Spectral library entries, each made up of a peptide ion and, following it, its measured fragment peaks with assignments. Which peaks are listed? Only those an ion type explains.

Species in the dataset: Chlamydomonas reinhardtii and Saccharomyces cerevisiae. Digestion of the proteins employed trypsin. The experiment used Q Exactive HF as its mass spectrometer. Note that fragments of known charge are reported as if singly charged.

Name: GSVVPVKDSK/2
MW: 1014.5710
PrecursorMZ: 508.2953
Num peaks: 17
72.081 35 imm. V
84.081 16 imm. K-NH3
129.102 56 y1-H2O
147.113 7 y1
187.109 10 internal SV
216.135 6 a3
226.119 73 b3-H2O
234.145 23 y2
244.129 49 b3
315.201 6 a4
343.199 5 b4
349.173 6 y3
440.250 19 b5
477.268 11 y4
655.375 9 y6-H2O
673.387 100 y6
772.457 11 y7
Est. probability: 90%

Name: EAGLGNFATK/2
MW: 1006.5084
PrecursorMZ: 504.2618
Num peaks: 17
84.081 11 imm. K-NH3
86.097 100 imm. L/I
102.055 11 a1
120.081 18 imm. F
129.102 22 y1-H2O
130.087 8 y1-NH3
143.118 30 internal GL-CO
147.113 18 y1
171.113 7 internal GL
173.092 34 a2
183.077 26 b2-H2O
248.161 20 y2
258.108 9 b3
319.197 13 y3
466.266 9 y4
637.330 85 y6
807.432 21 y8
Est. probability: 99%

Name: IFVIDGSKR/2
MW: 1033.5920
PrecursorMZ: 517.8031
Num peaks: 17
72.081 25 imm. V
84.081 27 imm. K-NH3
86.097 100 imm. L/I
120.081 52 imm. F
175.119 43 y1
185.165 16 internal VI-CO
213.160 6 internal VI
219.149 14 internal FV-CO
233.165 84 a2
247.143 8 internal FV
261.160 91 b2
360.228 14 b3
447.267 39 y4
562.294 42 y5
675.378 70 y6
774.447 76 y7
921.514 22 y8
Est. probability: 99%

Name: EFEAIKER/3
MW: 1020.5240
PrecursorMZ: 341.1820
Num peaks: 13
84.045 26 imm. E-H2O
84.081 13 imm. K-NH3
86.097 100 imm. L/I
102.055 37 a1
120.081 77 imm. F
175.119 38 y1
249.125 10 a2
273.173 16 y4++
432.256 83 y3
545.342 19 y4
616.378 34 y5
727.409 71 y6-H2O
745.419 15 y6
Est. probability: 99%

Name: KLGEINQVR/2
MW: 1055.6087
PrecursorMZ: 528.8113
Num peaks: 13
84.081 77 imm. K-NH3
86.097 19 imm. L/I
101.108 11 a1
158.092 9 y1-NH3
175.119 60 y1
224.176 8 b2-H2O
242.186 8 b2
274.187 48 y2
516.288 12 y4
629.372 19 y5
758.416 8 y6
815.436 100 y7
928.520 53 y8
Est. probability: 99%